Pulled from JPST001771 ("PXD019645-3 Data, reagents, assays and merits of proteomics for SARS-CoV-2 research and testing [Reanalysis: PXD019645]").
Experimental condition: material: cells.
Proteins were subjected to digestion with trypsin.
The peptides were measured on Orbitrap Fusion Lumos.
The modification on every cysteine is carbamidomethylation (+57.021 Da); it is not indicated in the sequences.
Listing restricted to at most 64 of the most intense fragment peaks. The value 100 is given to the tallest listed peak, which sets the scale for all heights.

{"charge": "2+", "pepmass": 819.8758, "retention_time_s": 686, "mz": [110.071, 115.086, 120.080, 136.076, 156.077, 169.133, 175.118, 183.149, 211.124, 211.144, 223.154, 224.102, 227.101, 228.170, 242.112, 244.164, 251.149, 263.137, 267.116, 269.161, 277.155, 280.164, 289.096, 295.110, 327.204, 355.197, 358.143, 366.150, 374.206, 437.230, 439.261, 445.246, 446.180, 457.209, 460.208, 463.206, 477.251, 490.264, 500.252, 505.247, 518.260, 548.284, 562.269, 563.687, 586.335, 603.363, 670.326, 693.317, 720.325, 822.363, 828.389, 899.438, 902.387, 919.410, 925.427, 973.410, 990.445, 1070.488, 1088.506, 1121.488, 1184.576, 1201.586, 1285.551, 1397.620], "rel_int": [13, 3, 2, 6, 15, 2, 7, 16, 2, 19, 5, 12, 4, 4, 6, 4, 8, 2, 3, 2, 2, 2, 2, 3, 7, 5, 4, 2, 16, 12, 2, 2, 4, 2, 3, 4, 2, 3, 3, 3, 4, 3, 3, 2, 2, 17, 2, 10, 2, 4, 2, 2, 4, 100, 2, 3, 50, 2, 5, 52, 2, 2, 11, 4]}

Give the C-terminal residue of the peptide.
Arginine, R.

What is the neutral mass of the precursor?
1637.737 Da [(m/z − 1.00728) × 2].

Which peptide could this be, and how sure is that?
#1 GSPLYMAPEMVCQR: 99%

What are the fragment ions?
136.076 imm. Y; 175.118 y1; 183.149 PL-CO internal; 211.144 PL internal; 224.102 b3-H2O; 227.101 PE internal; 242.112 b3; 267.116 YM-CO internal; 277.155 LY internal; 289.096 CQ internal; 295.110 YM internal; 327.204 a4; 355.197 b4; 358.143 PEM internal; 366.150 YMA internal; 374.206 PLY internal; 446.180 y3-NH3; 457.209 PEMV internal; 460.208 y7 2+; 463.206 y3; 490.264 a5; 500.252 b5-H2O; 505.247 PLYM internal; 518.260 b5; 562.269 y4; 693.317 y5; 720.325 b7; 822.363 y6; 902.387 y7-NH3; 919.410 y7; 973.410 y8-NH3; 990.445 y8; 1121.488 y9; 1397.620 y11